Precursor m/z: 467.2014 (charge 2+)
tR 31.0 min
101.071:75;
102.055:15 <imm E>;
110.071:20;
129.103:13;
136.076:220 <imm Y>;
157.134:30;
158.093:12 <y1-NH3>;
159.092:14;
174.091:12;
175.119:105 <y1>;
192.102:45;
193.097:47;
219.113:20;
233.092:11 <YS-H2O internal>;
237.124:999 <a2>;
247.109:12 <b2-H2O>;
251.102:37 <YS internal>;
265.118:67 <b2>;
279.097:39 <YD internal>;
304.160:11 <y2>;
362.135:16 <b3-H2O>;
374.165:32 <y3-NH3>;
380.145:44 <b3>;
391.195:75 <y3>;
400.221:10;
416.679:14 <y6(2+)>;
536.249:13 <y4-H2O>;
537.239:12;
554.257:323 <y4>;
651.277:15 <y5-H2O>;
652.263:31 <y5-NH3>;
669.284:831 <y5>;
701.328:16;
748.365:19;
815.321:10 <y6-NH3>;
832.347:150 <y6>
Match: TYDYSER
Chance of being right: 99%
PTMs: none | Calculated mass: 932.3876 Da | Bond coverage: 6 of 6 | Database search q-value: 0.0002 | From protein: Large ribosomal subunit protein uL2 (RvY_13500-1, A0A1D1VWL7) | Position in protein: 31-37 | Protein's organism: Ramazzottius varieornatus | Residues the ladder does not order: none

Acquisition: The study's record names Ramazzottius varieornatus and Hypsibius exemplaris. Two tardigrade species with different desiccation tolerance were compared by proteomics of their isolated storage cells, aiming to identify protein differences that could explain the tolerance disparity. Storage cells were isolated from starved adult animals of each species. The sample: material: storage cells; treatment: starved 48 h. enzyme=trypsin. MS/MS on Orbitrap Exploris 480, fragmentation by HCD.